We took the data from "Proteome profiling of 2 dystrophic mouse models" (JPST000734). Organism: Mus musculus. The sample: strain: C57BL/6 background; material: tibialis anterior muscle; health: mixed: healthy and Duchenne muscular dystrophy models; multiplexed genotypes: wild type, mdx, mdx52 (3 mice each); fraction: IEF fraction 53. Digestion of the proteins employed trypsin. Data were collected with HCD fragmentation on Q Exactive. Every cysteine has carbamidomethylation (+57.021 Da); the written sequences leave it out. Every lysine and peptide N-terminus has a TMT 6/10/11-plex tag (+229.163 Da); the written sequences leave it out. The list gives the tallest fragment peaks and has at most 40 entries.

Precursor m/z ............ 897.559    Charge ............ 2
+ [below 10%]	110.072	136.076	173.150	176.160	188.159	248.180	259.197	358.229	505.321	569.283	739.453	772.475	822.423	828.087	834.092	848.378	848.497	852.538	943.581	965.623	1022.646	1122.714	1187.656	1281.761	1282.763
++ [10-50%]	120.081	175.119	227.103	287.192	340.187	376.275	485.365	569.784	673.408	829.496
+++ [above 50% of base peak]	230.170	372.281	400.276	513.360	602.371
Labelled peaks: 376.275: y1+ +K, 505.321: y2+ +E, 602.371: y3+ +P, 673.408: y4+ +A, 772.475: y5+ +V, 829.496: y6+ +G, 1281.761: y10+, 287.192: b1+ +G, 400.276: b2+ +L, 513.360: b3+ +I, 739.453: b5+ +PQ[+0.9840], 852.538: b6+ +L, 965.623: b7+ +I, 1022.646: b8+ +G, 259.197: a1+, 372.281: a2+, 485.365: a3+, 227.103: internal-PQ[+0.9840], 340.187: internal-IPQ[+0.9840], 230.170: tag ion, 1282.763: y10+ M+1
ID: GLIPQ[+0.9840]LIGVAPEK, probability 0.80; GLLPQ[+0.9840]LLGVAPEK, probability 0.15